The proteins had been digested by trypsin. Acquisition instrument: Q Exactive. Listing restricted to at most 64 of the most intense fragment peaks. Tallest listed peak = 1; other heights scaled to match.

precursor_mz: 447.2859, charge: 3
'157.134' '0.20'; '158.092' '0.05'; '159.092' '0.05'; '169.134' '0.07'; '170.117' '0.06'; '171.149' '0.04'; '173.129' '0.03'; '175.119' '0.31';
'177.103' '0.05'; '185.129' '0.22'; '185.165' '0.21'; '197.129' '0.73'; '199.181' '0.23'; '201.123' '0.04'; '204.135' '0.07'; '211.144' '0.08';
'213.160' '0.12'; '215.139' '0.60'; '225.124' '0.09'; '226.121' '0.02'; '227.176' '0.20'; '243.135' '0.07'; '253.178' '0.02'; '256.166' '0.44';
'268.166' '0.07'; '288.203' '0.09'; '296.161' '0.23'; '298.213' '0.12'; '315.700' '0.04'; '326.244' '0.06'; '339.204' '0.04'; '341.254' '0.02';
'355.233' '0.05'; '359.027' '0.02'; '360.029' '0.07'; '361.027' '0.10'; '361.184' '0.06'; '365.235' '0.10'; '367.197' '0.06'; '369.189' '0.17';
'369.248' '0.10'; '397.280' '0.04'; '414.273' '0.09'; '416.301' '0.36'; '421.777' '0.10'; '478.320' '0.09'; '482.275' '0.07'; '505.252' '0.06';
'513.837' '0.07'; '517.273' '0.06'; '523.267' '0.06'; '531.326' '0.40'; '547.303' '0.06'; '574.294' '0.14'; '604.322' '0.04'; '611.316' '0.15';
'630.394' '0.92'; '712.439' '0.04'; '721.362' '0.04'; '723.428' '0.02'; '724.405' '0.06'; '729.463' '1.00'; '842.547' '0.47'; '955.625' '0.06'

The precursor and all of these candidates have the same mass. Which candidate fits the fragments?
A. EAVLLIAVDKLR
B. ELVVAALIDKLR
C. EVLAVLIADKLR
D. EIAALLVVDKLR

Best fit: D
Ion matches (b and y): 6 for A, 5 for B, 4 for C and 14 for D.

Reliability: 99%
Identified fragments: int(IA-28) at 157.134, y1-17 at 158.092, y1 at 175.119, int(IA) at 185.129, int(LV-28) at 185.165, int(LL-28) at 199.181, int(LV) at 213.160, a2 at 215.139, b2-18 at 225.124, int(LL) at 227.176, b2 at 243.135, int(IAA) at 256.166, y2 at 288.203, b3-18 at 296.161, int(ALL) at 298.213, y5^2 at 315.700, int(LLV) at 326.244, y6^2 at 365.235, b4-18 at 367.197, int(IAAL) at 369.248, int(ALLV) at 397.280, y3 at 416.301, y7^2 at 421.777, y8^2 at 478.320, y9^2 at 513.837, y4 at 531.326, y5 at 630.394, y6-17 at 712.439, y6 at 729.463, y7 at 842.547, y8 at 955.625